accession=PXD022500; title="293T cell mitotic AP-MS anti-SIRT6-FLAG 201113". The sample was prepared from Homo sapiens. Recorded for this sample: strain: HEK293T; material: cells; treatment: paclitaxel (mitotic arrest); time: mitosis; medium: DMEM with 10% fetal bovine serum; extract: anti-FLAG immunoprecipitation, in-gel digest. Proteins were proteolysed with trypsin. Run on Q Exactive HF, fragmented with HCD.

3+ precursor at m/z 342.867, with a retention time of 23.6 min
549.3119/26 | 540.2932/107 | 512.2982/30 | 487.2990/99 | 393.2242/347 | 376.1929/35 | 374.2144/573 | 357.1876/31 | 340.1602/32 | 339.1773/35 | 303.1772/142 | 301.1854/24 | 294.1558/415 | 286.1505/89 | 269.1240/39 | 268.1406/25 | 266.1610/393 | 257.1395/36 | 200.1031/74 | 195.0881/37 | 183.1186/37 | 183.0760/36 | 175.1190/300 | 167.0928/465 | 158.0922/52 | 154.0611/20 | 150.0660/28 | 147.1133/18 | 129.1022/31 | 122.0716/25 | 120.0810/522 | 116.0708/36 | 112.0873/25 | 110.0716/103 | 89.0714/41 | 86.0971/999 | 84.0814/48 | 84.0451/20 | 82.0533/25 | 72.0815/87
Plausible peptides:
1. H[Carbamidomethyl]VVFIAQR, toss-up, 45%
2. [Carbamidomethyl]-HVVFIAQR, toss-up, 45%
Too few site-determining ions to place the modification firmly.
Protein's organism: Homo sapiens
Labelled peaks under the best match: 175.1190: y1, 303.1772: y2, 374.2144: y3, 487.2990: y4, 294.1558: b2, 393.2242: b3, 540.2932: b4, 158.0922: y1-NH3, 286.1505: y2-NH3, 357.1876: y3-NH3, 167.0928: a1, 266.1610: a2, 512.2982: a4, 200.1031: internal AQ, 72.0815: imm V, 84.0451: imm Q-NH3, 86.0971: imm L/I, 110.0716: imm H, 112.0873: imm R-NH3, 120.0810: imm F